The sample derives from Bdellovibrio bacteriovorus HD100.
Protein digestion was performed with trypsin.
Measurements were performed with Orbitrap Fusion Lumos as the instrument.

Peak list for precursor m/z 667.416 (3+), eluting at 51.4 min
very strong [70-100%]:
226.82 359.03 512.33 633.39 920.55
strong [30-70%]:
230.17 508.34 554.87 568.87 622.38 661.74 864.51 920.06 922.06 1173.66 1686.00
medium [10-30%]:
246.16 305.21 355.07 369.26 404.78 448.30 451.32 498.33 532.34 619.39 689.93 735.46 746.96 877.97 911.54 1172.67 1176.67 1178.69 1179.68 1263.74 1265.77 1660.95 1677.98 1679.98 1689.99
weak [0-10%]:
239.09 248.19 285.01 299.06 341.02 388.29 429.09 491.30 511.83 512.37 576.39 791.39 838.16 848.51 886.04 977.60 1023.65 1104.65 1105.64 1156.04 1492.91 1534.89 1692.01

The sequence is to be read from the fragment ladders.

Precursor at m/z 667.416 and 3+, hence neutral mass 1999.226 Da.

The y ladder begins at 19.018 (water plus a proton) and is read from the C-terminus:
y1 451.32: +432.30 = K(+304.21)
y2 508.34: +57.02 = G
y3 622.38: +114.04 = N
y4 735.46: +113.08 = L/I
y5 864.51: +129.05 = E
y6 977.60: +113.09 = L/I
y7 1105.64: +128.04 = Q
Gap from the last y ion to MH+: 894.59 = an unread stretch

b fragments, read from the N-terminus, starting with one proton (1.007):
b(n) 1023.65: +1022.64 = an unread stretch
b(n) 1265.77: +242.12 = a gap (could be E + L/I, or N + Q, in either order)
b(n) 1492.91: +227.14 = a gap (could be A + R, or L/I + N, or Q + V, in either order)
Interval from the last b ion to the full peptide (MH+ less H2O): 489.31 = a gap (could be G + K(+304.21), in either order)

Partial sequence: <894.59>QLELNGK(tmtpro). Mass does not tell L from I, so L stands for either.

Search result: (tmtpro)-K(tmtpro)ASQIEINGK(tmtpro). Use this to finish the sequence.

(tmtpro)-K(tmtpro)AS accounts for the 894.59 gap (calc. 894.578).
The peptide's calculated mass is 1999.225 Da.

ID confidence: secure, 99%
Assigned peaks: 451.32: y1, 508.34: y2, 622.38: y3, 735.46: y4, 864.51: y5, 977.60: y6, 1105.64: y7, 1263.74: y9, 369.26: b1(2+), 404.78: b2(2+), 448.30: b3(2+), 1023.65: b4, 512.33: b4(2+), 568.87: b5(2+), 1265.77: b6, 633.39: b6(2+), 689.93: b7(2+), 1492.91: b8, 746.96: b8(2+), 661.74: precursor-17(3+), 305.21: tag ion